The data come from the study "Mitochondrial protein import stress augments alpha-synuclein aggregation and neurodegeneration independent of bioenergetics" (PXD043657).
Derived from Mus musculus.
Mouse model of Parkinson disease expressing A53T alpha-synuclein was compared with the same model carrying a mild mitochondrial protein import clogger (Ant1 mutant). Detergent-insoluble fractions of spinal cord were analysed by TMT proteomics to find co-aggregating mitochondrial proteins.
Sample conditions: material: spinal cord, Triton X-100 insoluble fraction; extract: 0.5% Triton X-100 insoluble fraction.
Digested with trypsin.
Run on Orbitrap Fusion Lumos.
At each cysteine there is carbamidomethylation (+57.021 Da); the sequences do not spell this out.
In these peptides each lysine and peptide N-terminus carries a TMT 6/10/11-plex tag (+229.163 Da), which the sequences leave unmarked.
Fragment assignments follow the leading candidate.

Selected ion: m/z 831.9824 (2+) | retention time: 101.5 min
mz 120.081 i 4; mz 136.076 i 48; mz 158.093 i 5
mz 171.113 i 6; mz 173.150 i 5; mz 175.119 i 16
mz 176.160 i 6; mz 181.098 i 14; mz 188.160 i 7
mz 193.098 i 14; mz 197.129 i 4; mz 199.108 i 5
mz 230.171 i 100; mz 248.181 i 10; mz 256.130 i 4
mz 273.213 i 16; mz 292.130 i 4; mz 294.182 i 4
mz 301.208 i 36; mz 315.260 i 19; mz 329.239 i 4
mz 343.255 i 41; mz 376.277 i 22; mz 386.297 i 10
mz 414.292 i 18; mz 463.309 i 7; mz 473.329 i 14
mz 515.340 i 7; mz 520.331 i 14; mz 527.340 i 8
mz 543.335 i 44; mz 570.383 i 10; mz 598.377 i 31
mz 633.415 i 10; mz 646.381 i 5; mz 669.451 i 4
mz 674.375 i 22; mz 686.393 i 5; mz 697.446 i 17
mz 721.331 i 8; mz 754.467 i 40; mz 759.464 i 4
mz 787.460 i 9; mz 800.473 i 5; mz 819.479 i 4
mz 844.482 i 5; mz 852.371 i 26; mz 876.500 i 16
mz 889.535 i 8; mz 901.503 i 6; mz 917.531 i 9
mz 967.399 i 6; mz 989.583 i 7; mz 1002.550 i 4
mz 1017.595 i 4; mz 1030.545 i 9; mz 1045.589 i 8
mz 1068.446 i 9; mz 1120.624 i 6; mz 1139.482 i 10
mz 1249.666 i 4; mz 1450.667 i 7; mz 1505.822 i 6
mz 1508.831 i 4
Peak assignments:
376.277 y1
463.309 y2
520.331 y3
633.415 y4
819.479 y6
876.500 y7
989.583 y8
1120.624 y9
1249.666 y10
301.208 b1
414.292 b2
543.335 b3
674.375 b4
787.460 b5
844.482 b6
901.503 b7
1030.545 b8
273.213 a1
386.297 a2
515.340 a3
646.381 a4
759.464 a5
1002.550 a8
230.171 whole tag
Likeliest peptide: AIEMLGGELGSK
Match probability: 99%
Chemical formula: C67[13C]8H129N15[15N]2O22S; Monoisotopic mass: 1661.9428 Da; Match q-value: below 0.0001; From protein: Fumarate hydratase, mitochondrial (Fh, P97807); Neutral mass: 1661.950 Da
Likely interfering peptide: IPSAVGYQPTLATDMGTMQER (3+), giving y1 175.119, b3 527.340, b4 598.377, b5 697.446, y6 721.331, b6 754.467, y7 852.371, b7 917.531, y8 967.399, b8 1045.589, y9 1068.446, y10 1139.482, y13 1450.667